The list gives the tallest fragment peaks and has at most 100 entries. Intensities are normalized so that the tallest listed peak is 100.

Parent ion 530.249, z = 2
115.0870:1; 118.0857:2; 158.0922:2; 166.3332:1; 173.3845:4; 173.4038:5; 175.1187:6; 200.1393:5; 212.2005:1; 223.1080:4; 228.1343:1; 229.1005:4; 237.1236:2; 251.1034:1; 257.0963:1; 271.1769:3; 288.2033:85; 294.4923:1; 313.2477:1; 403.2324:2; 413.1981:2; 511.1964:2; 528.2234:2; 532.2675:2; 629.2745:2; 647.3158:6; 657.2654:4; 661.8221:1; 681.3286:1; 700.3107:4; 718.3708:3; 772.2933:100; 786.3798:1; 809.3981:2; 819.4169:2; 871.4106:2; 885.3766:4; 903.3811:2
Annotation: y1 (175.1187), y2 (288.2033), y3 (403.2324), y4 (532.2675), b2 (257.0963), b3 (413.1981), b4 (528.2234), b5 (657.2654), b6 (772.2933), b7 (885.3766), y1-NH3 (158.0922), y2-NH3 (271.1769), y6-NH3 (786.3798), b4-NH3 (511.1964), a2 (229.1005), a5 (629.2745)
Peptide: C(pyrocam)LRDEDLR [leaning, 75%] / other [doubtful, 25%]
Observed mass: 1058.483 Da

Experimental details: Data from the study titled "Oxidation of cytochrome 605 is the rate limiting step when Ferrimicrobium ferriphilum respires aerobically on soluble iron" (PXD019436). The sample material stems from Ferrimicrobium acidiphilum DSM 19497. Conditions of this sample: run type: fraction series; strain: DSM 19497; material: cells; fraction: basic reverse phase fraction 04. The protein sample was treated with trypsin for digestion. How were the spectra acquired? On Orbitrap Fusion, using HCD.